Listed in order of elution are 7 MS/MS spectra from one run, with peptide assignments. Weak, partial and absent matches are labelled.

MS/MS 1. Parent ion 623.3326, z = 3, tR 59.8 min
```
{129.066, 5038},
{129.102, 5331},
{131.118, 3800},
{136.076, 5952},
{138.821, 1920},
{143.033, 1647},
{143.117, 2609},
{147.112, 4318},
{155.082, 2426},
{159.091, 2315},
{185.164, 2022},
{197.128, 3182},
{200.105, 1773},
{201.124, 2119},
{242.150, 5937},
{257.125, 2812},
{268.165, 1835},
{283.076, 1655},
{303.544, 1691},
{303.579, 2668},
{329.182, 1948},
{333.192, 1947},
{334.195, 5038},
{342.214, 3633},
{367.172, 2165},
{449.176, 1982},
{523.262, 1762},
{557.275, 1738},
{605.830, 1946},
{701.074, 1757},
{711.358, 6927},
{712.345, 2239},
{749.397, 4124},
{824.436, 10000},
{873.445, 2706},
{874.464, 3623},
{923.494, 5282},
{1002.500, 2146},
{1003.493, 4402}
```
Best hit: AGAGLSSLC(pam)LVLSTRPHN with an M+1 precursor (confidence 0.99)
Stretches of unproven order: A1-G2, S6-L8, C9-L10, S13-R15, P16-N18
Assignments:
```
{129.066, 5038} <b2>,
{129.102, 5331} <unknown>,
{131.118, 3800} <unknown>,
{136.076, 5952} <unknown>,
{138.821, 1920} <unknown>,
{143.033, 1647} <unknown>,
{143.117, 2609} <unknown>,
{147.112, 4318} <unknown>,
{155.082, 2426} <unknown>,
{159.091, 2315} <unknown>,
{185.164, 2022} <unknown>,
{197.128, 3182} <unknown>,
{200.105, 1773} <b3>,
{201.124, 2119} <unknown>,
{242.150, 5937} <int(AGL)>,
{257.125, 2812} <b4>,
{268.165, 1835} <unknown>,
{283.076, 1655} <unknown>,
{303.544, 1691} <unknown>,
{303.579, 2668} <unknown>,
{329.182, 1948} <int(AGLS)>,
{333.192, 1947} <unknown>,
{334.195, 5038} <unknown>,
{342.214, 3633} <unknown>,
{367.172, 2165} <y3>,
{449.176, 1982} <unknown>,
{523.262, 1762} <unknown>,
{557.275, 1738} <unknown>,
{605.830, 1946} <y10^2>,
{701.074, 1757} <unknown>,
{711.358, 6927} <y6>,
{712.345, 2239} <unknown>,
{749.397, 4124} <y13^2>,
{824.436, 10000} <y7>,
{873.445, 2706} <unknown>,
{874.464, 3623} <unknown>,
{923.494, 5282} <y8>,
{1002.500, 2146} <unknown>,
{1003.493, 4402} <unknown>
```

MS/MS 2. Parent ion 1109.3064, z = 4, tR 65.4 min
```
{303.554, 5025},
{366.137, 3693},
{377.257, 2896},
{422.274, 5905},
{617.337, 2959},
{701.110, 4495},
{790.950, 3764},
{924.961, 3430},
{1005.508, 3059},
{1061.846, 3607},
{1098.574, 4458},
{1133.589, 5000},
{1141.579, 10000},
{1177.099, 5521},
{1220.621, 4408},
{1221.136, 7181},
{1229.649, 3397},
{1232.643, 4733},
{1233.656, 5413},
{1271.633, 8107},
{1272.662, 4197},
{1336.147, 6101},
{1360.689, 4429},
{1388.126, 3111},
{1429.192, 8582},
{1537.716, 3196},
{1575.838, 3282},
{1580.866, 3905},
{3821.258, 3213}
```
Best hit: KPPVPLDWAEVQSQGEETSASDQQNEPQLGLKDQQVLDVK with an M+3 precursor (confidence 0.55)
Assignments:
```
{303.554, 5025} <unknown>,
{366.137, 3693} <unknown>,
{377.257, 2896} <unknown>,
{422.274, 5905} <b4>,
{617.337, 2959} <unknown>,
{701.110, 4495} <unknown>,
{790.950, 3764} <y14^2>,
{924.961, 3430} <unknown>,
{1005.508, 3059} <unknown>,
{1061.846, 3607} <unknown>,
{1098.574, 4458} <unknown>,
{1133.589, 5000} <b10>,
{1141.579, 10000} <y20^2>,
{1177.099, 5521} <y21^2>,
{1220.621, 4408} <y22^2>,
{1221.136, 7181} <unknown>,
{1229.649, 3397} <unknown>,
{1232.643, 4733} <unknown>,
{1233.656, 5413} <unknown>,
{1271.633, 8107} <unknown>,
{1272.662, 4197} <unknown>,
{1336.147, 6101} <unknown>,
{1360.689, 4429} <unknown>,
{1388.126, 3111} <unknown>,
{1429.192, 8582} <unknown>,
{1537.716, 3196} <unknown>,
{1575.838, 3282} <unknown>,
{1580.866, 3905} <unknown>,
{3821.258, 3213} <unknown>
```

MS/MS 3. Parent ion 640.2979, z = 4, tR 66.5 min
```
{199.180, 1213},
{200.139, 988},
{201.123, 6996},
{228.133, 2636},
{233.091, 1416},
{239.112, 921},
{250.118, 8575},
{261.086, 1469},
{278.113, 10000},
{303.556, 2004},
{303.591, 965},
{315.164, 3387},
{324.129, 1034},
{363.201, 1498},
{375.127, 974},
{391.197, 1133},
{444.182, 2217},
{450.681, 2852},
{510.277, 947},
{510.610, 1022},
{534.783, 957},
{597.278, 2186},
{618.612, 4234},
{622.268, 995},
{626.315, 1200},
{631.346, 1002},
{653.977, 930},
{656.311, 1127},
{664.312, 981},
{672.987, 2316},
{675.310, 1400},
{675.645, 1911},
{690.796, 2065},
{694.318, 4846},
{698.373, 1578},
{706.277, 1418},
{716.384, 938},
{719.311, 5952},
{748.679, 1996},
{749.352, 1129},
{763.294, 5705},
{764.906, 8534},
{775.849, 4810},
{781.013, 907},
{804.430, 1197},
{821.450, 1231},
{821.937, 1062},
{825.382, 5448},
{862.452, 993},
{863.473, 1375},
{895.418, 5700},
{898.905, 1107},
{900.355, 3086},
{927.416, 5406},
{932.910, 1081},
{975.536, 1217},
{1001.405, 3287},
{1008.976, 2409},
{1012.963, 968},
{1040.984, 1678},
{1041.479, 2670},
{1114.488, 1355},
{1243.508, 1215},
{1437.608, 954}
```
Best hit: SLNYGGIGM(ox)VIGHEITHGFDDN(-nh3)GR (confidence 0.70)
Assignments:
```
{199.180, 1213} <unknown>,
{200.139, 988} <int(LN-28)>,
{201.123, 6996} <b2>,
{228.133, 2636} <int(LN)>,
{233.091, 1416} <unknown>,
{239.112, 921} <int(TH)>,
{250.118, 8575} <int(NY-28)>,
{261.086, 1469} <unknown>,
{278.113, 10000} <int(NY)>,
{303.556, 2004} <unknown>,
{303.591, 965} <unknown>,
{315.164, 3387} <b3>,
{324.129, 1034} <int(GHE)>,
{363.201, 1498} <unknown>,
{375.127, 974} <unknown>,
{391.197, 1133} <int(LNY)>,
{444.182, 2217} <y4>,
{450.681, 2852} <y8^2>,
{510.277, 947} <unknown>,
{510.610, 1022} <unknown>,
{534.783, 957} <unknown>,
{597.278, 2186} <unknown>,
{618.612, 4234} <y17^3>,
{622.268, 995} <y11^2>,
{626.315, 1200} <unknown>,
{631.346, 1002} <unknown>,
{653.977, 930} <unknown>,
{656.311, 1127} <y18^3>,
{664.312, 981} <unknown>,
{672.987, 2316} <unknown>,
{675.310, 1400} <y19^3>,
{675.645, 1911} <y19^3 M+1>,
{690.796, 2065} <y12^2>,
{694.318, 4846} <y20^3>,
{698.373, 1578} <unknown>,
{706.277, 1418} <y6>,
{716.384, 938} <unknown>,
{719.311, 5952} <y13^2>,
{748.679, 1996} <y21^3>,
{749.352, 1129} <unknown>,
{763.294, 5705} <y7>,
{764.906, 8534} <unknown>,
{775.849, 4810} <y14^2>,
{781.013, 907} <unknown>,
{804.430, 1197} <unknown>,
{821.450, 1231} <unknown>,
{821.937, 1062} <unknown>,
{825.382, 5448} <y15^2>,
{862.452, 993} <unknown>,
{863.473, 1375} <unknown>,
{895.418, 5700} <y17-64^2>,
{898.905, 1107} <y16^2>,
{900.355, 3086} <y8>,
{927.416, 5406} <y17^2>,
{932.910, 1081} <unknown>,
{975.536, 1217} <unknown>,
{1001.405, 3287} <y9>,
{1008.976, 2409} <y20-64^2>,
{1012.963, 968} <unknown>,
{1040.984, 1678} <y20^2>,
{1041.479, 2670} <y20^2 M+1>,
{1114.488, 1355} <y10>,
{1243.508, 1215} <unknown>,
{1437.608, 954} <y13>
```

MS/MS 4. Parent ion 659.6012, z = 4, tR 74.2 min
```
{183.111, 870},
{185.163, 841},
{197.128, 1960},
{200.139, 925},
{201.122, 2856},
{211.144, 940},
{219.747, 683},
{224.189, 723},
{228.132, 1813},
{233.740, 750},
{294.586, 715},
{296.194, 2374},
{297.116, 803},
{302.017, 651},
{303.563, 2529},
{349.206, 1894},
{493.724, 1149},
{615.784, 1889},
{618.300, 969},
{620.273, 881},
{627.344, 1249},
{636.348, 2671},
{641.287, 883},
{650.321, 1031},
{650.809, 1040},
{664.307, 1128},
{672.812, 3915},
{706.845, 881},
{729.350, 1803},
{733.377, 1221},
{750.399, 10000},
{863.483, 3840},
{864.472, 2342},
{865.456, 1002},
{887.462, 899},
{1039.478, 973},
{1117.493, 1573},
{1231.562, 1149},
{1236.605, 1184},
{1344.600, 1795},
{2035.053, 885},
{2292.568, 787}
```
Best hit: ISIPVDTSNRDTMLNIINSSITTK with an M+2 precursor (confidence 0.85)
Stretches of unproven order: I1-S2, I3-T12, M13-I16, S19-I21, T22-K24
Assignments:
```
{183.111, 870} <b2-18>,
{185.163, 841} <unknown>,
{197.128, 1960} <int(PV)>,
{200.139, 925} <int(LN-28)>,
{201.122, 2856} <b2>,
{211.144, 940} <int(IP)>,
{219.747, 683} <unknown>,
{224.189, 723} <unknown>,
{228.132, 1813} <int(LN)>,
{233.740, 750} <unknown>,
{294.586, 715} <unknown>,
{296.194, 2374} <b3-18>,
{297.116, 803} <unknown>,
{302.017, 651} <unknown>,
{303.563, 2529} <unknown>,
{349.206, 1894} <y3>,
{493.724, 1149} <unknown>,
{615.784, 1889} <unknown>,
{618.300, 969} <unknown>,
{620.273, 881} <unknown>,
{627.344, 1249} <unknown>,
{636.348, 2671} <y6>,
{641.287, 883} <unknown>,
{650.321, 1031} <b12^2>,
{650.809, 1040} <unknown>,
{664.307, 1128} <unknown>,
{672.812, 3915} <unknown>,
{706.845, 881} <b13-18^2>,
{729.350, 1803} <unknown>,
{733.377, 1221} <y7-17>,
{750.399, 10000} <y7>,
{863.483, 3840} <y8>,
{864.472, 2342} <unknown>,
{865.456, 1002} <unknown>,
{887.462, 899} <unknown>,
{1039.478, 973} <unknown>,
{1117.493, 1573} <unknown>,
{1231.562, 1149} <unknown>,
{1236.605, 1184} <unknown>,
{1344.600, 1795} <unknown>,
{2035.053, 885} <unknown>,
{2292.568, 787} <unknown>
```

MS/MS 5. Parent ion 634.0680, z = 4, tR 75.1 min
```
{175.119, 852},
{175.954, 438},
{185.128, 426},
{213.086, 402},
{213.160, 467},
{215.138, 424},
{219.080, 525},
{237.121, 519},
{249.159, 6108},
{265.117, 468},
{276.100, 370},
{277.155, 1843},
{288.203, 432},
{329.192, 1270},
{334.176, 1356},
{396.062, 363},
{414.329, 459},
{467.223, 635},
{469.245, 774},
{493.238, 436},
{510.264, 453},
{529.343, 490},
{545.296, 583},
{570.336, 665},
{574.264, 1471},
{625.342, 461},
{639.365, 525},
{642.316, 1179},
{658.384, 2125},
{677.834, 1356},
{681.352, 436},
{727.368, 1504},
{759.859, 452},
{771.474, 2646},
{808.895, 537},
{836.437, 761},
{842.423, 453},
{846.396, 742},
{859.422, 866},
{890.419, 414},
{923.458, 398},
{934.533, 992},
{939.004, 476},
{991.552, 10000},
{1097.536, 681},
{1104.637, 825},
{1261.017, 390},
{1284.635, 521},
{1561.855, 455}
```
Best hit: M(ox)AGLNAIQTYVAWNFHELQPGR with an M+1 precursor (confidence 0.99)
Stretches of unproven order: M1-A2, L4-A6, N14-F15, H16-E17, L18-Q19, P20-G21
Assignments:
```
{175.119, 852} <y1>,
{175.954, 438} <unknown>,
{185.128, 426} <unknown>,
{213.086, 402} <unknown>,
{213.160, 467} <unknown>,
{215.138, 424} <unknown>,
{219.080, 525} <b2>,
{237.121, 519} <unknown>,
{249.159, 6108} <unknown>,
{265.117, 468} <unknown>,
{276.100, 370} <b3>,
{277.155, 1843} <y5-17^2>,
{288.203, 432} <unknown>,
{329.192, 1270} <y3>,
{334.176, 1356} <int(YVA)>,
{396.062, 363} <unknown>,
{414.329, 459} <unknown>,
{467.223, 635} <unknown>,
{469.245, 774} <unknown>,
{493.238, 436} <unknown>,
{510.264, 453} <b6-64>,
{529.343, 490} <unknown>,
{545.296, 583} <unknown>,
{570.336, 665} <y5>,
{574.264, 1471} <b6>,
{625.342, 461} <unknown>,
{639.365, 525} <unknown>,
{642.316, 1179} <y10^2>,
{658.384, 2125} <unknown>,
{677.834, 1356} <y11^2>,
{681.352, 436} <unknown>,
{727.368, 1504} <y12^2>,
{759.859, 452} <unknown>,
{771.474, 2646} <unknown>,
{808.895, 537} <y13^2>,
{836.437, 761} <y7>,
{842.423, 453} <unknown>,
{846.396, 742} <unknown>,
{859.422, 866} <y14^2>,
{890.419, 414} <unknown>,
{923.458, 398} <y15^2>,
{934.533, 992} <unknown>,
{939.004, 476} <unknown>,
{991.552, 10000} <unknown>,
{1097.536, 681} <y9>,
{1104.637, 825} <unknown>,
{1261.017, 390} <unknown>,
{1284.635, 521} <unknown>,
{1561.855, 455} <unknown>
```

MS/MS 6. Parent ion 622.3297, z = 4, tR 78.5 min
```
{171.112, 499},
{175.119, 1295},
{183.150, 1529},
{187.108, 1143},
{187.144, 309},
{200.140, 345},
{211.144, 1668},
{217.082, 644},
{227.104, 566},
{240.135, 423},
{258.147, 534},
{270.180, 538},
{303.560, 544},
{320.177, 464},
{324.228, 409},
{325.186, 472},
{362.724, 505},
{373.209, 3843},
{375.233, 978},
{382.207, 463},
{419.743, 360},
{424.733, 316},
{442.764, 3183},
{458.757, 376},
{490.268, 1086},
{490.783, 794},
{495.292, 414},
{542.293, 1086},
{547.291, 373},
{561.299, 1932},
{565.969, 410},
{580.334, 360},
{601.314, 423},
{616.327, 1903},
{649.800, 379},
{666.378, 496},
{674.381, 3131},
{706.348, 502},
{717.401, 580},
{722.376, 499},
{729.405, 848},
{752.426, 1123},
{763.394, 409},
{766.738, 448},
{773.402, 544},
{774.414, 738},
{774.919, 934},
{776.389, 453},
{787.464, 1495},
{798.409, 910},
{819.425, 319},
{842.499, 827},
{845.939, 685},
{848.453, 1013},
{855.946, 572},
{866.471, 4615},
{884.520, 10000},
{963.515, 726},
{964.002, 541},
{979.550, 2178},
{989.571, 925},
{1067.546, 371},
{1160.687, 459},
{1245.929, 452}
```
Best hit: SVDEKTLYSEATGLFIKLDPEK with an M+3 precursor (confidence 0.90)
Stretches of unproven order: S1-V2, D3-L7, S9-E10, A11-T12, G13-L14, L18-D19, P20-K22
Assignments:
```
{171.112, 499} <unknown>,
{175.119, 1295} <unknown>,
{183.150, 1529} <unknown>,
{187.108, 1143} <b2>,
{187.144, 309} <unknown>,
{200.140, 345} <unknown>,
{211.144, 1668} <unknown>,
{217.082, 644} <unknown>,
{227.104, 566} <unknown>,
{240.135, 423} <unknown>,
{258.147, 534} <y2-18>,
{270.180, 538} <unknown>,
{303.560, 544} <unknown>,
{320.177, 464} <unknown>,
{324.228, 409} <unknown>,
{325.186, 472} <unknown>,
{362.724, 505} <unknown>,
{373.209, 3843} <y3>,
{375.233, 978} <unknown>,
{382.207, 463} <unknown>,
{419.743, 360} <unknown>,
{424.733, 316} <unknown>,
{442.764, 3183} <unknown>,
{458.757, 376} <unknown>,
{490.268, 1086} <unknown>,
{490.783, 794} <unknown>,
{495.292, 414} <y8^2>,
{542.293, 1086} <unknown>,
{547.291, 373} <unknown>,
{561.299, 1932} <unknown>,
{565.969, 410} <unknown>,
{580.334, 360} <y10^2>,
{601.314, 423} <y5>,
{616.327, 1903} <unknown>,
{649.800, 379} <unknown>,
{666.378, 496} <y12^2>,
{674.381, 3131} <unknown>,
{706.348, 502} <unknown>,
{717.401, 580} <unknown>,
{722.376, 499} <y13-17^2>,
{729.405, 848} <y6>,
{752.426, 1123} <unknown>,
{763.394, 409} <unknown>,
{766.738, 448} <unknown>,
{773.402, 544} <b7>,
{774.414, 738} <y14^2>,
{774.919, 934} <y14^2 M+1>,
{776.389, 453} <unknown>,
{787.464, 1495} <unknown>,
{798.409, 910} <unknown>,
{819.425, 319} <unknown>,
{842.499, 827} <y7>,
{845.939, 685} <unknown>,
{848.453, 1013} <unknown>,
{855.946, 572} <y15^2>,
{866.471, 4615} <unknown>,
{884.520, 10000} <unknown>,
{963.515, 726} <unknown>,
{964.002, 541} <unknown>,
{979.550, 2178} <unknown>,
{989.571, 925} <y8>,
{1067.546, 371} <unknown>,
{1160.687, 459} <unknown>,
{1245.929, 452} <unknown>
```

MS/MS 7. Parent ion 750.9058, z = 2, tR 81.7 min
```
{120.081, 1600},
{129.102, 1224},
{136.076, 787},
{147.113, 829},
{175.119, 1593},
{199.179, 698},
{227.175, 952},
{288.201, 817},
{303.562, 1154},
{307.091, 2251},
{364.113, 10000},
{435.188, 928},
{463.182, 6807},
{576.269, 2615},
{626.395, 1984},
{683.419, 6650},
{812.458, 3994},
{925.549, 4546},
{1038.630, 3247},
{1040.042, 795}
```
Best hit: (fo)-DYGVLLEGPGLALR (confidence 0.85)
Stretches of unproven order: D1-Y2, P9-A12
Assignments:
```
{120.081, 1600} <unknown>,
{129.102, 1224} <unknown>,
{136.076, 787} <imm(Y)>,
{147.113, 829} <unknown>,
{175.119, 1593} <y1>,
{199.179, 698} <int(LL-28)>,
{227.175, 952} <int(LL)>,
{288.201, 817} <y2>,
{303.562, 1154} <unknown>,
{307.091, 2251} <b2>,
{364.113, 10000} <b3>,
{435.188, 928} <a4>,
{463.182, 6807} <b4>,
{576.269, 2615} <b5>,
{626.395, 1984} <y6>,
{683.419, 6650} <y7>,
{812.458, 3994} <y8>,
{925.549, 4546} <y9>,
{1038.630, 3247} <y10>,
{1040.042, 795} <unknown>
```

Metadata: This one is from Bos taurus. Recorded for this sample: strain: German Holstein; material: kidney cortex and medulla; medium: total mixed ration, 15% crude protein. Proteins were digested with trypsin. Tandem mass spectra were obtained on Q Exactive HF.